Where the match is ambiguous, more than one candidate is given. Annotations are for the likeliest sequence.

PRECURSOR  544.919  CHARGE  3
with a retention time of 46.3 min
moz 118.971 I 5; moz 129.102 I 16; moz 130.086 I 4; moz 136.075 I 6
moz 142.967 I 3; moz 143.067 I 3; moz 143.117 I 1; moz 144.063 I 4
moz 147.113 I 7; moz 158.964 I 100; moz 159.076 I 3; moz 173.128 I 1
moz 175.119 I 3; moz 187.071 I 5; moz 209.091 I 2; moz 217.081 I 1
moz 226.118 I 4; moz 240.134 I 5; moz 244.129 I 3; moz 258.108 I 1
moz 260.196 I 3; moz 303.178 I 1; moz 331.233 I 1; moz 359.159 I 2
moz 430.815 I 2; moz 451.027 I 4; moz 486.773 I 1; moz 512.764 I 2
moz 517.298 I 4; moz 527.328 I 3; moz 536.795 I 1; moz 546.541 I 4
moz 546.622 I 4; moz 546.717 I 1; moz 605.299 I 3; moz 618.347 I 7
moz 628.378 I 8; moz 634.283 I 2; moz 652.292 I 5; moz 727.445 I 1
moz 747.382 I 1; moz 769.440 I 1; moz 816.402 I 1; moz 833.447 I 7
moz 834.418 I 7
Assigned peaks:
  147.113 y1 +K
  260.196 y2 +I
  331.233 y3 +A
  517.298 y5 +GE
  618.347 y6 +T
  747.382 y7 +E
  834.418 y8 +S
  244.129 b2 +DK
  652.292 b6
  129.102 y1-H2O
  130.086 y1-NH3
  816.402 y8-H2O
  226.118 b2-H2O
  634.283 b6-H2O
  258.108 int(GEA)
  136.075 immonium Y
Likeliest peptide: DKTGSYM(+15.99)SETGEAIK
Conf.: very strong
Alternative assignments: none
PTMs: oxidation on M7 | Theoretical neutral mass: 1631.7349 Da | Share of listed intensity explained: 29% | Measured neutral mass: 1631.735 Da | Stretches of unproven order: D1-K2, T3-Y6, G11-E12

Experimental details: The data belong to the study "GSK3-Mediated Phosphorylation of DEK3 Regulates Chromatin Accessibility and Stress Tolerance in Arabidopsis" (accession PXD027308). Species of origin: Arabidopsis thaliana. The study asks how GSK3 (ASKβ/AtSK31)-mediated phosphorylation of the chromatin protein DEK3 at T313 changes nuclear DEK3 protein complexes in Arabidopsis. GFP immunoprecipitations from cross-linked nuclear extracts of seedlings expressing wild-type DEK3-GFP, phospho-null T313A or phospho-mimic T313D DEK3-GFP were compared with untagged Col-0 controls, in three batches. Sample details: material: seedling nuclei; time: 10 days old; genotype: DEK3 T313D-GFP (phospho-mimic); treatment: GFP immunoprecipitation; extract: anti-GFP pull-down of cross-linked nuclear extract. Proteins were digested with trypsin. Instrument: Q Exactive (fragmentation by HCD).